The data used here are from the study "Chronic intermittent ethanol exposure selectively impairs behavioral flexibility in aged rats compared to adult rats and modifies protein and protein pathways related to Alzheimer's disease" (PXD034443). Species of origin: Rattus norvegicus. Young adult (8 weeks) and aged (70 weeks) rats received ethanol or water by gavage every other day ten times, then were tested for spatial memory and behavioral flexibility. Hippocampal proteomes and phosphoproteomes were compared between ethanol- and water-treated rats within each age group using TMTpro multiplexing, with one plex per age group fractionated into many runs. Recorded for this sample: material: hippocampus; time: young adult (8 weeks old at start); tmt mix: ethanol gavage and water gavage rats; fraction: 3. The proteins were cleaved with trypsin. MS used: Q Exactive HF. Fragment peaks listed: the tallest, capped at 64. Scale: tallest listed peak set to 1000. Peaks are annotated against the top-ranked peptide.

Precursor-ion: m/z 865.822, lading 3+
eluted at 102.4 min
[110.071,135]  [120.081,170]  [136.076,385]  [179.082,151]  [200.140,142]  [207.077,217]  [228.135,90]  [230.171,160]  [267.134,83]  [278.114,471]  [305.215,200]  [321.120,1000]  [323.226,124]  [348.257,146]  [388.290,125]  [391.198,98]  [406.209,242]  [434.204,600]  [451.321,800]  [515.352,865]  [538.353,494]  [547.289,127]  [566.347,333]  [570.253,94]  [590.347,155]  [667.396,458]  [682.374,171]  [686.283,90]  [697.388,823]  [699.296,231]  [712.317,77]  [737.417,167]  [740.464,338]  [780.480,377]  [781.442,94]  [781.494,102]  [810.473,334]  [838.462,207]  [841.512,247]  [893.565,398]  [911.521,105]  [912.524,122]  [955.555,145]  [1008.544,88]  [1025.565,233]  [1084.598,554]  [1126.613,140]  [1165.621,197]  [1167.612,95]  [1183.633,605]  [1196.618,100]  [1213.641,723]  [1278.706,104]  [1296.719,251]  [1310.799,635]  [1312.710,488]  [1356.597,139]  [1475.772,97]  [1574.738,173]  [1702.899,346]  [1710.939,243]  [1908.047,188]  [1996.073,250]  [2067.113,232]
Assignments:
ion	m/z
b(2)	515.352
y(1)	451.321
b(9)	1213.641
b(8)	1084.598
y(2)	538.353
b(10)	1312.710
y(3)	667.396
y(5)	893.565
Imm-Y	136.076
y(4)	780.480
b(13)	1702.899
b(5)	740.464
b(6)	841.512
cleaved tag	305.215
b(7)	955.555
b(9)-NH3	1196.618
internal-YNI	391.198
b(11)	1475.772
internal-PGATNE	570.253
Match: (+304.21)-PLPGATNEEVYNIILESK(+304.21), 0.99
Modified residues: a TMTpro tag on the N-terminus and a TMTpro tag on K18
Formula: C105[13C]14H193N23[15N]4O36
Theoretical neutral mass: 2594.4453 Da
Matched intensity: 41%
Bonds covered: 13 of 17
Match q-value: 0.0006
Protein match: Regulating synaptic membrane exocytosis protein 1 (Rims1, Q9JIR4)
Organism: Rattus norvegicus
Neutral mass: 2594.444 Da